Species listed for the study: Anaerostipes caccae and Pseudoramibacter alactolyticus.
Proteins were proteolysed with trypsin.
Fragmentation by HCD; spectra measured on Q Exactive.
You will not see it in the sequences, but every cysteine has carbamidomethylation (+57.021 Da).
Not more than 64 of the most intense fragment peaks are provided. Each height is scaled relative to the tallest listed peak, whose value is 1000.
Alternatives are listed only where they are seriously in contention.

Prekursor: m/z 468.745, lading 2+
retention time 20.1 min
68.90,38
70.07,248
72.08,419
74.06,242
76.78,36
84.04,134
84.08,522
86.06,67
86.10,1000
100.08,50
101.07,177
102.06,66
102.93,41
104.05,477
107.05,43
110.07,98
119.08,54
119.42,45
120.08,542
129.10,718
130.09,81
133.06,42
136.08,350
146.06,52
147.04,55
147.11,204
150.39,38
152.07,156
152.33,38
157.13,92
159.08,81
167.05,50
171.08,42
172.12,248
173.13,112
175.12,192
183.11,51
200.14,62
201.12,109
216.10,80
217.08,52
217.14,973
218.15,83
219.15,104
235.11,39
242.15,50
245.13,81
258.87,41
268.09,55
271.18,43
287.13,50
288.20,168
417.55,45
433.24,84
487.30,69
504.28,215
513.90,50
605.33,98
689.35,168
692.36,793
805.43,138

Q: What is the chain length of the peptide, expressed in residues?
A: It contains 8 residues.

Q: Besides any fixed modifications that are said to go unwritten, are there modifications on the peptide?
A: The answer is no.

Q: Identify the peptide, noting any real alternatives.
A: MISTSEIR (99%)

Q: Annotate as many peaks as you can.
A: 86.10 imm L/I, 217.14 a2, 692.36 y6, 104.05 imm M, 74.06 imm T, 504.28 y4, 175.12 y1, 288.20 y2, 805.43 y7, 84.04 imm E-18, 605.33 y5, 245.13 b2, 102.06 imm E, 271.18 y2-17

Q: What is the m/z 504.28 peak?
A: Ion: y4. m/z: 504.28. Corresponds to the last 4 residues (SEIR), charge 1+.

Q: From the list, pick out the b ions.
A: b2.